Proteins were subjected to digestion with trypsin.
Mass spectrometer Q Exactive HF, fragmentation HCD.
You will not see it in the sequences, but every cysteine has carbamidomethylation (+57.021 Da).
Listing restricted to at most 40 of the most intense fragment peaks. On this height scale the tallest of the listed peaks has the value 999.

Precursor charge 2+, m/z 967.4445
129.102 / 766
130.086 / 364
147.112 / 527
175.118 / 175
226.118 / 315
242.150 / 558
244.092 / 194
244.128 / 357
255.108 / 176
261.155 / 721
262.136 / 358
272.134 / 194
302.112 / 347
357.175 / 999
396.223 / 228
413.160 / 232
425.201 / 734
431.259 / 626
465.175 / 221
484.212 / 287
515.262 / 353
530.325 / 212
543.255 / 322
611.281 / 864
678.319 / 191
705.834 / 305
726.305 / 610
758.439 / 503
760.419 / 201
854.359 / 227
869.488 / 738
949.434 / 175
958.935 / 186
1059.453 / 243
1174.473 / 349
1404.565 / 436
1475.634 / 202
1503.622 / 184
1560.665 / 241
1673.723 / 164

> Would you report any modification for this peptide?
Nope.

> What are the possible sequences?
DRPDATNTGMDTEVGLNK, very high, 99%

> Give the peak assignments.
y_1-18 (129.102), y_1-17 (130.086), y_1 (147.112), y_2-17 (244.128), b_2-17 (255.108), y_2 (261.155), b_2 (272.134), y_4 (431.259), b_4 (484.212), y_5 (530.325), y_7 (760.419), b_8-17 (854.359), prec-17^2+ (958.935), b_10 (1059.453), b_11 (1174.473), b_13 (1404.565), a_14 (1475.634), b_14 (1503.622), b_15 (1560.665), b_16 (1673.723)

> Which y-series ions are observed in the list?
y1, y2, y4, y5 and y7.